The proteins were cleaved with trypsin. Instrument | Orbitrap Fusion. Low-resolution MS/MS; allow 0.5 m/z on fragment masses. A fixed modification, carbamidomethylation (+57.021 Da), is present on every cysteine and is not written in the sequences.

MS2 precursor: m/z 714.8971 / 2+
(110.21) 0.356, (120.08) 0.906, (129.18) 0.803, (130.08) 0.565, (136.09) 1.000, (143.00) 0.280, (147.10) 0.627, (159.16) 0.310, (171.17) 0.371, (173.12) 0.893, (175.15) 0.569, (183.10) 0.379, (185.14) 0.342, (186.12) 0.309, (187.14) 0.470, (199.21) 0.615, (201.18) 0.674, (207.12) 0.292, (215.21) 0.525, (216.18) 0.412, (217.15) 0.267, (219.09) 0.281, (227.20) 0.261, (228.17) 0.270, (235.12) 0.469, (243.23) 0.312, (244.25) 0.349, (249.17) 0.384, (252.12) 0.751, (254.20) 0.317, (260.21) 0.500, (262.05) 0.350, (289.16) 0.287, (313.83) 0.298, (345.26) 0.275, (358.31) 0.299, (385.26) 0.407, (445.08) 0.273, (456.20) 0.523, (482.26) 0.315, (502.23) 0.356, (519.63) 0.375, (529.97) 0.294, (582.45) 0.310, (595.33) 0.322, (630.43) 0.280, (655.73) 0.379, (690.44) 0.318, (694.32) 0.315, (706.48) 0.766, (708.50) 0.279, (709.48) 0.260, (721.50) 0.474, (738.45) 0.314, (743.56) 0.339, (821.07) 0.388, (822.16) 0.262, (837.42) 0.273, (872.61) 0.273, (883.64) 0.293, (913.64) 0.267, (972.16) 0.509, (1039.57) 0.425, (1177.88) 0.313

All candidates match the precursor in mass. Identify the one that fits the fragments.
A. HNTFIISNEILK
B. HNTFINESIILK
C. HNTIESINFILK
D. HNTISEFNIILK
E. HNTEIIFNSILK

E

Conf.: 0.99
Fragment matches: 120.08 = immonium F | 129.18 = y1-H2O | 252.12 = b2 | 147.10 = y1 | 260.21 = y2 | 721.50 = y6 | 235.12 = b2-NH3 | 595.33 = b5 | 482.26 = b4 | 1177.88 = y10 | 529.97 = y9-H2O^2 | 708.50 = b6 | 837.42 = b7-H2O